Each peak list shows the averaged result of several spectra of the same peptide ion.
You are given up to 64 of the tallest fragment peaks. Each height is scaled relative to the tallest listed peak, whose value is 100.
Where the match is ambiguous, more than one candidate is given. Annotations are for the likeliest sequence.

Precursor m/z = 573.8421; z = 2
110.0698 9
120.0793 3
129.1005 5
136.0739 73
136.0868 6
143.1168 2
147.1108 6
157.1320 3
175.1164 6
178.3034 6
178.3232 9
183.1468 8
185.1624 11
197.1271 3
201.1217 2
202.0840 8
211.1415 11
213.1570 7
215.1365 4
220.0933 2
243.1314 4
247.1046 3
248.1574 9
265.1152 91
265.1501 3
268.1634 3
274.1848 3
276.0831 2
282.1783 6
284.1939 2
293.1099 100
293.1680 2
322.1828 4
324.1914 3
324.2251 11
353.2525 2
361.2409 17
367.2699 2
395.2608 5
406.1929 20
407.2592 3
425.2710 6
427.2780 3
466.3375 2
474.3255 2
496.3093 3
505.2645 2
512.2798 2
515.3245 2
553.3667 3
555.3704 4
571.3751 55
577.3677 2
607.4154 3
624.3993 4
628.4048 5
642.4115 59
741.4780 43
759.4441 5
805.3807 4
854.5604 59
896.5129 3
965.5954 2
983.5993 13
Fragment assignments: 147.1108 -> y1, 248.1574 -> y2, 361.2409 -> y3, 474.3255 -> y4, 571.3751 -> y5, 642.4115 -> y6, 741.4780 -> y7, 854.5604 -> y8, 983.5993 -> y9, 293.1099 -> b2, 406.1929 -> b3, 505.2645 -> b4, 129.1005 -> y1-H2O, 553.3667 -> y5-H2O, 624.3993 -> y6-H2O, 965.5954 -> y9-H2O, 265.1152 -> a2, 183.1468 -> internal PI-CO, 185.1624 -> internal LV-CO, 197.1271 -> internal LT-H2O, 211.1415 -> internal PI, 213.1570 -> internal LV, 215.1365 -> internal LT, 243.1314 -> internal EL, 268.1634 -> internal VAP, 282.1783 -> internal API, 284.1939 -> internal LVA, 324.2251 -> internal PIL, 395.2608 -> internal APIL, 425.2710 -> internal PILT, 136.0739 -> imm Y
Sequences that fit:
  YELVAPILTK, very strong
Modifications: none | Intensity explained: 84% | Taxon: Escherichia coli | Residues whose order the peaks leave open: none

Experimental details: The sample originates from Escherichia coli. Fragmentation used: HCD.